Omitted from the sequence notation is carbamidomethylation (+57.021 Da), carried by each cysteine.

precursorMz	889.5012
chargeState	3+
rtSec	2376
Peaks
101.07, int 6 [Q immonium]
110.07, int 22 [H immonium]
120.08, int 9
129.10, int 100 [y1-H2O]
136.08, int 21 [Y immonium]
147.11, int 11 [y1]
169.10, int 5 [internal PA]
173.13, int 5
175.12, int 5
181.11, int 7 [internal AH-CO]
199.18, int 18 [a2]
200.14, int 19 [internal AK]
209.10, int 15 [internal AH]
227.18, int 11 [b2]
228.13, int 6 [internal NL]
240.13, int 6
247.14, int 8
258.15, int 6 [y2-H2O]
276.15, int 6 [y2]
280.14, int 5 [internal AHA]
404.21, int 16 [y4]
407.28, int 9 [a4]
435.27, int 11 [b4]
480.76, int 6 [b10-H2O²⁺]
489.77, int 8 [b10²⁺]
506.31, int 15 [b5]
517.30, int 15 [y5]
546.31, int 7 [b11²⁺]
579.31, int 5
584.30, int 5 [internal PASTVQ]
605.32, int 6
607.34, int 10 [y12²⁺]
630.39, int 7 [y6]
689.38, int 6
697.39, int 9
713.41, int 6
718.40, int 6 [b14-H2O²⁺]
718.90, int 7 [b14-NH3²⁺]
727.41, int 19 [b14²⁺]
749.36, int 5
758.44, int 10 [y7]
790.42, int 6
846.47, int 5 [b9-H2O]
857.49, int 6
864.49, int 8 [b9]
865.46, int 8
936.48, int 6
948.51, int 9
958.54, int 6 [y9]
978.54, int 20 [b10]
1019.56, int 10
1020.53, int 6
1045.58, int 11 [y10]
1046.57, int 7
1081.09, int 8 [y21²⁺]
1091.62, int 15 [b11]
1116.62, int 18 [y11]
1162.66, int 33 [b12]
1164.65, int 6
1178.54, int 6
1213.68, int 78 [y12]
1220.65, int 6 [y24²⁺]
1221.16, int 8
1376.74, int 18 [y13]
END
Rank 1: LIAHAGSLTNLAKYPASTVQILGAEK - 99%
Mods: none; Formula: C120H200N32O36; Error: +0.6 ppm; Share of listed intensity explained: 81%; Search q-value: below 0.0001; Organism: Homo sapiens; Residues the ladder does not order: A3-H4, G6-T9, T18-V19, G23-A24

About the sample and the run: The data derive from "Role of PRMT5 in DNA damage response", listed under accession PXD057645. Sampled organism(s): Homo sapiens. Digestion was done with trypsin. Note that the data were acquired on Orbitrap Exploris 240 with HCD fragmentation.